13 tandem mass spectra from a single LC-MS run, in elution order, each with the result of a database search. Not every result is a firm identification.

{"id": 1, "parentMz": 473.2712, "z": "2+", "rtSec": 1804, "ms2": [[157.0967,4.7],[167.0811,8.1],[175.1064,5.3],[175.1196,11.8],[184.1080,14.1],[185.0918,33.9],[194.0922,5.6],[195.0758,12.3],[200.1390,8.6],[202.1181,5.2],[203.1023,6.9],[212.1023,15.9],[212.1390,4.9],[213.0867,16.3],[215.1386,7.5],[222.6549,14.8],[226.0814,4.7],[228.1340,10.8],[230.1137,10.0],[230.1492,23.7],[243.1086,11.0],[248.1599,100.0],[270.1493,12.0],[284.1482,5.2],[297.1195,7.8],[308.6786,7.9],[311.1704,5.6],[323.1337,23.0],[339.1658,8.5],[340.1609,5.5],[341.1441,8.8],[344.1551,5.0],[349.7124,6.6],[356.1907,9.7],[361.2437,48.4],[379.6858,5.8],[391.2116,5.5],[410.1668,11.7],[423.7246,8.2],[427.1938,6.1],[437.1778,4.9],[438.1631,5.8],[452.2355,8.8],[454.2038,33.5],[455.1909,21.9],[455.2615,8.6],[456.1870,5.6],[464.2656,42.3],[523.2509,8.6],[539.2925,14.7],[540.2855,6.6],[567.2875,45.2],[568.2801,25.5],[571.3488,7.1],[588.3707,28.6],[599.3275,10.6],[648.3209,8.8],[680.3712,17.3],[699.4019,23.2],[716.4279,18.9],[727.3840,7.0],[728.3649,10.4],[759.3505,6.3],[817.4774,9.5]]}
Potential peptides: {"QTQNIITK": "99%"}
Peaks accounted for:
- int NI-CO, 200.1390
- a2, 202.1181
- b2-H2O, 212.1023
- b2-NH3, 213.0867
- int IT, 215.1386
- int NI, 228.1340
- b2, 230.1137
- y2-H2O, 230.1492
- int QN, 243.1086
- y2, 248.1599
- b3-H2O, 340.1609
- b3-NH3, 341.1441
- int TQN, 344.1551
- y6-H2O^2, 349.7124
- int QNI, 356.1907
- y3, 361.2437
- b4-H2O, 454.2038
- b4-NH3, 455.1909
- prec-H2O^2, 464.2656
- b5-H2O, 567.2875
- y5-NH3, 571.3488
- y5, 588.3707
- b6-H2O, 680.3712
- y6-NH3, 699.4019
- y6, 716.4279
- y7, 817.4774

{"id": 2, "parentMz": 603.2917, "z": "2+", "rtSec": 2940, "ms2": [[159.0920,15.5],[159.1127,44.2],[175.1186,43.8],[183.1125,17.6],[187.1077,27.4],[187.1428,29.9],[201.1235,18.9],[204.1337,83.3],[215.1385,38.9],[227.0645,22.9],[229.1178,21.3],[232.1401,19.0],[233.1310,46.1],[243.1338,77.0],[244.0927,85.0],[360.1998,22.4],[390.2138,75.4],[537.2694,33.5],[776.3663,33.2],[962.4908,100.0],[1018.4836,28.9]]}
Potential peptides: {"DQETDKVWGK": "90%"}
Peaks accounted for:
- imm. W, 159.0920
- y2-NH3, 187.1077
- y2, 204.1337
- b2-NH3, 227.0645
- b2, 244.0927
- y3, 390.2138
- y9-NH3^2, 537.2694
- y8, 962.4908

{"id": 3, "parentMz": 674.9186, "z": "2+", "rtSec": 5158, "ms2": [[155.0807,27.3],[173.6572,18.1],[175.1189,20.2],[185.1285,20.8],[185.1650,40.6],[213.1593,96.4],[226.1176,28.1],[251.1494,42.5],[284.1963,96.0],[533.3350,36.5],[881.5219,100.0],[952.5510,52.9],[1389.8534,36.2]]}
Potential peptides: {"VIALAGPVVEKPR": "90%"}
Peaks accounted for:
- int GP, 155.0807
- y1, 175.1189
- int IA, 185.1285
- a2, 185.1650
- b2, 213.1593
- int AGP, 226.1176
- b3, 284.1963
- y8, 881.5219
- y9, 952.5510

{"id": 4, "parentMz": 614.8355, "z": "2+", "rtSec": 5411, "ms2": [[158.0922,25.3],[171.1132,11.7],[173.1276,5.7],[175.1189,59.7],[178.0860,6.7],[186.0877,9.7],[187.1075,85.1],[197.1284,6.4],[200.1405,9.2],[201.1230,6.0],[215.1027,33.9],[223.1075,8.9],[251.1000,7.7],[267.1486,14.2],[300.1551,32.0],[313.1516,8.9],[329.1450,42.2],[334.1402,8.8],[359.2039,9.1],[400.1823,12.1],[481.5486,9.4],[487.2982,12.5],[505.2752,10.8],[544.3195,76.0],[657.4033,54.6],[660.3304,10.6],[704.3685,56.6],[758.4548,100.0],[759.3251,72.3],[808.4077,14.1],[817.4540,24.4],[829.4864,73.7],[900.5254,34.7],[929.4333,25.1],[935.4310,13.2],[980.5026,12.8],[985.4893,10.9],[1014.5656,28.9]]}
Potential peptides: {"DVNAATLGAAAVR": "99%"}
Peaks accounted for:
- y1-NH3, 158.0922
- int LG, 171.1132
- y1, 175.1189
- int NA, 186.0877
- a2, 187.1075
- b2, 215.1027
- b3, 329.1450
- b4, 400.1823
- y5, 487.2982
- y6, 544.3195
- y7, 657.4033
- y8, 758.4548
- y9, 829.4864
- y10, 900.5254
- y11, 1014.5656

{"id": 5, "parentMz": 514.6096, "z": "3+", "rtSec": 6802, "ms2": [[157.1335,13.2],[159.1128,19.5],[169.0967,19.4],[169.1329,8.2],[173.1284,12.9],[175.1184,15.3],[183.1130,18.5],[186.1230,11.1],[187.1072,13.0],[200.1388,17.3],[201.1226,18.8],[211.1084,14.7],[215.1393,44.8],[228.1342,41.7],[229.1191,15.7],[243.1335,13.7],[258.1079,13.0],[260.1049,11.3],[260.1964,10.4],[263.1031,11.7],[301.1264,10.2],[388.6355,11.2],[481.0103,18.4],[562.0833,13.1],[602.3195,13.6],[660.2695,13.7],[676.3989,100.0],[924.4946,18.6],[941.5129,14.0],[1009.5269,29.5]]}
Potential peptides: {"VQELMQHPAFTLK": "90%"}
Peaks accounted for:
- a2, 200.1388
- b2-NH3, 211.1084
- b2, 228.1342
- y2, 260.1964
- y6, 676.3989
- y8-NH3, 924.4946
- y8, 941.5129

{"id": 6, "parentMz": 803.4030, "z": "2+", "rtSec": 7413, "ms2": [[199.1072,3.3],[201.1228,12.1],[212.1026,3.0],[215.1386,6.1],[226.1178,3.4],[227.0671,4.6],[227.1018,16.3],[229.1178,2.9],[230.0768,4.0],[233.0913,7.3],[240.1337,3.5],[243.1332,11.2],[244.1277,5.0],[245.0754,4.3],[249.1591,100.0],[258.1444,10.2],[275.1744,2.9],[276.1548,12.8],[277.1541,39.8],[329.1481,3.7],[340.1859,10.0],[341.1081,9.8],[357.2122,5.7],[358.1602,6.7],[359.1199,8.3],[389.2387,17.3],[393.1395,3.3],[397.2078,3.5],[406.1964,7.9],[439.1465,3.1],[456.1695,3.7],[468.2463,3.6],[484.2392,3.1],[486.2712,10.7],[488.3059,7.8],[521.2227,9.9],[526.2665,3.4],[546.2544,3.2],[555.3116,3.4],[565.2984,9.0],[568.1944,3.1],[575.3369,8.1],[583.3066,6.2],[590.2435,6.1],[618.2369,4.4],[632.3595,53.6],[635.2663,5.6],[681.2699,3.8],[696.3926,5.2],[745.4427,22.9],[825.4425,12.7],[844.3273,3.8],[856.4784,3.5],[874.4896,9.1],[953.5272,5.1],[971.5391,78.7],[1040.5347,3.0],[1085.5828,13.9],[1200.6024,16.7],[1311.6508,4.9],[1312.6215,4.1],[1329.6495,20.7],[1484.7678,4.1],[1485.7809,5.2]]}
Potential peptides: {"YLEDNPEIGSVLEK": "99%"}
Peaks accounted for:
- int PE-CO, 199.1072
- int NP, 212.1026
- int LE-CO, 215.1386
- int GSV-H2O, 226.1178
- int ED-H2O, 227.0671
- int PE, 227.1018
- int DN, 230.0768
- int LE, 243.1332
- int GSV, 244.1277
- int ED, 245.0754
- a2, 249.1591
- y2-H2O, 258.1444
- y2, 276.1548
- b2, 277.1541
- int PEI, 340.1859
- int EDN-H2O, 341.1081
- int IGSV, 357.2122
- int LED, 358.1602
- int EDN, 359.1199
- y3, 389.2387
- int PEIG, 397.2078
- b3, 406.1964
- int EDNP, 456.1695
- int PEIGS, 484.2392
- y9^2, 486.2712
- y4, 488.3059
- b4, 521.2227
- y5, 575.3369
- int PEIGSV, 583.3066
- b5-NH3, 618.2369
- y6, 632.3595
- b5, 635.2663
- y7, 745.4427
- b7-NH3, 844.3273
- y8-H2O, 856.4784
- y8, 874.4896
- y9-H2O, 953.5272
- y9, 971.5391
- y10, 1085.5828
- y11, 1200.6024
- y12-H2O, 1311.6508
- y12, 1329.6495

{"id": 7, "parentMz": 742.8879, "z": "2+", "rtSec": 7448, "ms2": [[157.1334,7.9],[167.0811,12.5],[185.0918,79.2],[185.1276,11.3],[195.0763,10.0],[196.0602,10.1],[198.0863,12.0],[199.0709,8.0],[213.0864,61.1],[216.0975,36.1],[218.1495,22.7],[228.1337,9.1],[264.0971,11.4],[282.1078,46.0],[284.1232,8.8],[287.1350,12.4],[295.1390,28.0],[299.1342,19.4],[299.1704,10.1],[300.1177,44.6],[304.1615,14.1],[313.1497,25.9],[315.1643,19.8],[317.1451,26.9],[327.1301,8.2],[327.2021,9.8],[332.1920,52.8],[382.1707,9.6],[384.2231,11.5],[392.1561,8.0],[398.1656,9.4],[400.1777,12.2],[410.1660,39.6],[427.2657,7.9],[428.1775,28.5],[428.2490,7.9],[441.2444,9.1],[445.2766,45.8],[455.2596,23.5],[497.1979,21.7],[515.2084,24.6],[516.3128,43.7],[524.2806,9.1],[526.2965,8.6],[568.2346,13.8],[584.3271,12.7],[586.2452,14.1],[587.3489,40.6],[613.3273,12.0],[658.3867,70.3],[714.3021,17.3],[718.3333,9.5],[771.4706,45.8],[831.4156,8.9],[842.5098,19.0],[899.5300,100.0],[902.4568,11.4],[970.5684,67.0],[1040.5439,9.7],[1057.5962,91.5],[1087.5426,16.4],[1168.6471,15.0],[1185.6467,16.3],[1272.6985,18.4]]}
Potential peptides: {"DPSQSAGAIAAALNAK": "99%"}
Peaks accounted for:
- int AI-CO, 157.1334
- a2, 185.0918
- int AI, 185.1276
- b2-H2O, 195.0763
- int SQ-H2O, 198.0863
- b2, 213.0864
- int SQ, 216.0975
- y2, 218.1495
- int LN, 228.1337
- b3-H2O, 282.1078
- int QSA, 287.1350
- int PSQ-H2O, 295.1390
- int ALN, 299.1704
- b3, 300.1177
- int PSQ, 313.1497
- y3-NH3, 315.1643
- int AIAA, 327.2021
- y3, 332.1920
- b4-H2O, 410.1660
- y4-H2O, 427.2657
- b4, 428.1775
- y4-NH3, 428.2490
- y4, 445.2766
- b5-H2O, 497.1979
- b5, 515.2084
- y5, 516.3128
- b6-H2O, 568.2346
- y13-H2O^2, 584.3271
- b6, 586.2452
- y6, 587.3489
- y7, 658.3867
- b8, 714.3021
- y8, 771.4706
- y9, 842.5098
- y10, 899.5300
- y11, 970.5684
- y12, 1057.5962
- y13, 1185.6467
- y14, 1272.6985

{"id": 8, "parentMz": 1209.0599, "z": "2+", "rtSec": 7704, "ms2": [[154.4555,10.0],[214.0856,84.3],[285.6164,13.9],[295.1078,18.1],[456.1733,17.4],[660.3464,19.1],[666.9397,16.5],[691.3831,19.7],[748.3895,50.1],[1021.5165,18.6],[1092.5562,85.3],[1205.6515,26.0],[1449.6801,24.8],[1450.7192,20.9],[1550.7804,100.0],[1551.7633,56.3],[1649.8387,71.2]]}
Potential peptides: {"FM[Oxidation]SDDGVVTDELATTAGGPQYVK": "90%"}
Peaks accounted for:
- b2, 295.1078
- y6, 691.3831
- y7, 748.3895
- y10, 1021.5165
- y11, 1092.5562
- y12, 1205.6515
- y15, 1550.7804
- y16, 1649.8387

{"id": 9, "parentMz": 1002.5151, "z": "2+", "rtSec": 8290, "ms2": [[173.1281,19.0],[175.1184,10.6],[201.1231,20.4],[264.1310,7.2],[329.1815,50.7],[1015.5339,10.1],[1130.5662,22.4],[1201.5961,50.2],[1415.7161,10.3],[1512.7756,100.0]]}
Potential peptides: {"TVQYPTIADC[Carbamidomethyl]VGNTPLVR": "90%"}
Peaks accounted for:
- a2, 173.1281
- y1, 175.1184
- b2, 201.1231
- b3, 329.1815
- y9, 1015.5339
- y10, 1130.5662
- y11, 1201.5961
- y13, 1415.7161
- y14, 1512.7756

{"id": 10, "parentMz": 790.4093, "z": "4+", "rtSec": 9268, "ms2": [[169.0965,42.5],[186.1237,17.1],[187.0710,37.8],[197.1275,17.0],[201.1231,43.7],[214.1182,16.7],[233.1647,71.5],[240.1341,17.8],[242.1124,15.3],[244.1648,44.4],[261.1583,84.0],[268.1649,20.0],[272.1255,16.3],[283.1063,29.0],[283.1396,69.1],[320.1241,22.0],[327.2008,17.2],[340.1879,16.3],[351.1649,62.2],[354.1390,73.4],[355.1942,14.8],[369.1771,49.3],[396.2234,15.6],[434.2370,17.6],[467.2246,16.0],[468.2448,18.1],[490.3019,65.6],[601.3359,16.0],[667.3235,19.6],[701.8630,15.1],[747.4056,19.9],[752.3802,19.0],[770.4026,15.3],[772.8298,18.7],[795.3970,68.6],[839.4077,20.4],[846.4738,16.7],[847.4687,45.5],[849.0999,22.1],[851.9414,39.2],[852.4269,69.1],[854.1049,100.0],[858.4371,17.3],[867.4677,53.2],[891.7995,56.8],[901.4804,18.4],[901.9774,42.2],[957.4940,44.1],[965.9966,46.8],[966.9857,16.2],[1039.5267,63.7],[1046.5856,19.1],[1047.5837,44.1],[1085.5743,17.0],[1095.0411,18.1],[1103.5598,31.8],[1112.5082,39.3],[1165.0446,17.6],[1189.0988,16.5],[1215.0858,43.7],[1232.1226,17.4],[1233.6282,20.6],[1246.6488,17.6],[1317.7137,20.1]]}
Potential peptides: {"EGVTVLPSGLQFEVLSTGEGAKPSREDTVR": "90%"}
Peaks accounted for:
- b2, 187.0710
- int PSG, 242.1124
- b4-H2O, 369.1771
- b5-H2O, 468.2448
- y15^2, 795.3970
- y16^2, 851.9414
- y24^3, 854.1049
- y25^3, 891.7995
- y17^2, 901.4804
- y18^2, 965.9966
- y19^2, 1039.5267
- y20-NH3^2, 1095.0411
- y20^2, 1103.5598
- y23^2, 1232.1226
Likely co-fragmented peptide: FLAEASLVEQPFVK [z=2] - b2 261.1583, y4 490.3019, y6 747.4056, y7 846.4738, y9 1046.5856

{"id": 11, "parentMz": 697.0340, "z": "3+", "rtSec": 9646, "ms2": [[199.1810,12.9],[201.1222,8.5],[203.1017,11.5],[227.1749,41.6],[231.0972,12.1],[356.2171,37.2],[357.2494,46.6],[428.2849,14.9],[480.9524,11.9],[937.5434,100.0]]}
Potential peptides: {"TELGDDVFIGSNNSLVAPLK": "60%"}
Peaks accounted for:
- int SL, 201.1222
- a2, 203.1017
- b2, 231.0972
- y3, 357.2494
- y4, 428.2849
- y9-H2O, 937.5434

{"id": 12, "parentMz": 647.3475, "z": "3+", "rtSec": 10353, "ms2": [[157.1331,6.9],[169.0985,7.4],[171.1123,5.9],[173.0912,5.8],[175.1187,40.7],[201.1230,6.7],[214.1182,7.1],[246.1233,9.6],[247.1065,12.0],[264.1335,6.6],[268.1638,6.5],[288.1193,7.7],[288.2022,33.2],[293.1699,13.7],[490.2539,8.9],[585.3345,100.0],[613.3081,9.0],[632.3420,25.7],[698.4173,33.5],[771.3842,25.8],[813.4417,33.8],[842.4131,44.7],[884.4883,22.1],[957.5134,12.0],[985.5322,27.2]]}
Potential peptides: {"KAVDEVEALTADLPAELR": "99%"}
Peaks accounted for:
- int PA, 169.0985
- int AV, 171.1123
- int TA, 173.0912
- y1, 175.1187
- int TAD, 288.1193
- y2, 288.2022
- y5^2, 293.1699
- y5, 585.3345
- b12-NH3^2, 613.3081
- y6, 698.4173
- b7, 771.3842
- y7, 813.4417
- b8, 842.4131
- y8, 884.4883
- y9, 985.5322

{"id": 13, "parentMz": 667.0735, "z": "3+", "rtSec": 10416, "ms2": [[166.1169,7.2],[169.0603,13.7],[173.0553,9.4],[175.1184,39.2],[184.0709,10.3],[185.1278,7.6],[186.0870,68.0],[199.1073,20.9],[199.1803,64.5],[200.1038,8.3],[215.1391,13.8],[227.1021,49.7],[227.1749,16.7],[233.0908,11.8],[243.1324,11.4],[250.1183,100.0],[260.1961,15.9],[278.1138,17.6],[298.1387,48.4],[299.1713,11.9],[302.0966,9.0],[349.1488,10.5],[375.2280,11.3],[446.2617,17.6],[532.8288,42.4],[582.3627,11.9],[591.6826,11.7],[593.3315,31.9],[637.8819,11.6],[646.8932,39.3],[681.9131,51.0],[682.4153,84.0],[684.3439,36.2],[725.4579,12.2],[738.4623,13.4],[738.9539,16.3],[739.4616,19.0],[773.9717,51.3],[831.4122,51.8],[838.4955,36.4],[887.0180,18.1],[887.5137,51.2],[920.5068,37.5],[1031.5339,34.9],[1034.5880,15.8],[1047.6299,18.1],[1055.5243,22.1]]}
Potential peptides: {"LLPEALAQVPLEIRPAIR": "90%"}
Peaks accounted for:
- y1, 175.1184
- a2, 199.1803
- b2, 227.1749
- int PEA, 298.1387
- int AQV, 299.1713
- y9^2, 532.8288
- y10^2, 582.3627
- y16^3, 591.6826
- y11-NH3^2, 637.8819
- y12^2, 681.9131
- y12^2 13C, 682.4153
- y13^2, 738.4623
- y14^2, 773.9717
- y15^2, 838.4955
- y16^2, 887.0180
- y9-NH3, 1047.6299

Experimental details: This sample is of Pseudomonas aeruginosa PAO1 origin. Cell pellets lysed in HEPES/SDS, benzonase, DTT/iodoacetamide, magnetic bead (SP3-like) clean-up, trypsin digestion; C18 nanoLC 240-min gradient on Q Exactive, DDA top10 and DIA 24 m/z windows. Sample conditions: material: cells; medium: M9 minimal medium; time: 16 h (mid-log phase). Digestion protease: trypsin. Run on Q Exactive.